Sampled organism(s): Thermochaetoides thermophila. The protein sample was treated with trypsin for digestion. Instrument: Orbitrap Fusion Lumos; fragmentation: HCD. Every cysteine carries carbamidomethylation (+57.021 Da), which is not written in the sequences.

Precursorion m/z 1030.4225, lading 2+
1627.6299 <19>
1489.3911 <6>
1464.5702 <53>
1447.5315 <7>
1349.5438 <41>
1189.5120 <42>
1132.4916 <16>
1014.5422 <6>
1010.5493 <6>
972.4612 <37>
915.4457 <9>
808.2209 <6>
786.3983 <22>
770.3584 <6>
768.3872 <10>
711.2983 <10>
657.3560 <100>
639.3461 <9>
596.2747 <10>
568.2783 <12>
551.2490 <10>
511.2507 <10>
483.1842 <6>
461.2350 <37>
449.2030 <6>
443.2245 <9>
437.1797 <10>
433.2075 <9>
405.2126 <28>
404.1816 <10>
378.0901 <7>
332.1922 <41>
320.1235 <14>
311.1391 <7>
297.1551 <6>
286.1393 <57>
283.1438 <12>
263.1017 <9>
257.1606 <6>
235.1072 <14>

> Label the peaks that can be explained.
332.1922 [y3 +GQK], 461.2350 [y4 +E], 657.3560 [y6 +PV], 786.3983 [y7 +E], 915.4457 [y8 +E], 972.4612 [y9 +G], 1132.4916 [y10 +C], 1189.5120 [y11 +G], 1349.5438 [y12 +C], 1464.5702 [y13 +D], 1627.6299 [y14 +Y], 286.1393 [b3 +LGD], 433.2075 [b4 +F], 596.2747 [b5 +Y], 711.2983 [b6 +D], 257.1606 [y2-H2O], 443.2245 [y4-H2O], 639.3461 [y6-H2O], 768.3872 [y7-H2O], 1447.5315 [y13-NH3], 405.2126 [a4], 568.2783 [a5], 235.1072 [int. DF-CO], 263.1017 [int. DF], 283.1438 [int. FY-CO], 311.1391 [int. FY], 320.1235 [int. GDF], 378.0901 [int. CGC], 483.1842 [int. GDFY], 511.2507 [int. PVEGQ]

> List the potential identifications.
LGDFYDCGCGEEPVEGQK
Certainty: 99%